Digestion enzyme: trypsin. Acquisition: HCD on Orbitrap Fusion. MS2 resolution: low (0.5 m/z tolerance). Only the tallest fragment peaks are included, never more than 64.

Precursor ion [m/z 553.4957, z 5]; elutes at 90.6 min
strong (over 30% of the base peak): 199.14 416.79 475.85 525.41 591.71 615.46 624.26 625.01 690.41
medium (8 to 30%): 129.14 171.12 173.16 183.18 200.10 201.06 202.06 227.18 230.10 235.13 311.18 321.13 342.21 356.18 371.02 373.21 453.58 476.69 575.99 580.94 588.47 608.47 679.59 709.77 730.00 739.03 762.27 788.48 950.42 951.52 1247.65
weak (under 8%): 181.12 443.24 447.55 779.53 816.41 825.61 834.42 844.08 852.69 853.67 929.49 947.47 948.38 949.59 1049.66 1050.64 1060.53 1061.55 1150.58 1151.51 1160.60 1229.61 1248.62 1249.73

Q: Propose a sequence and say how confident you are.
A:
1. LLDFGSLSNLQVTQPTVGMNFKTPR: confident, 99%

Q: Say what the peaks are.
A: 373.21 is y3 +TPR | 762.27 is y6 +NFK | 447.55 is y7^2 +M | 950.42 is y8 +G | 475.85 is y8^2 | 525.41 is y9^2 +V | 1150.58 is y10 +T | 575.99 is y10^2 | 1247.65 is y11 +P | 624.26 is y11^2 | 739.03 is y13^2 +TQ | 788.48 is y14^2 +V | 852.69 is y15^2 +Q | 227.18 is b2 +LL | 342.21 is b3 +D | 947.47 is b9 | 1060.53 is b10 +L | 356.18 is y3-NH3 | 1229.61 is y11-H2O | 730.00 is y13-H2O^2 | 779.53 is y14-H2O^2 | 929.49 is b9-H2O | 199.14 is a2 | 1160.60 is a11 | 948.38 is b9+i | 951.52 is y8+i | 1061.55 is b10+i | 1248.62 is y11+i

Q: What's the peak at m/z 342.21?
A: Ion b3 is the peak at m/z 342.21: the first 3 residues (LLD), charge 1+.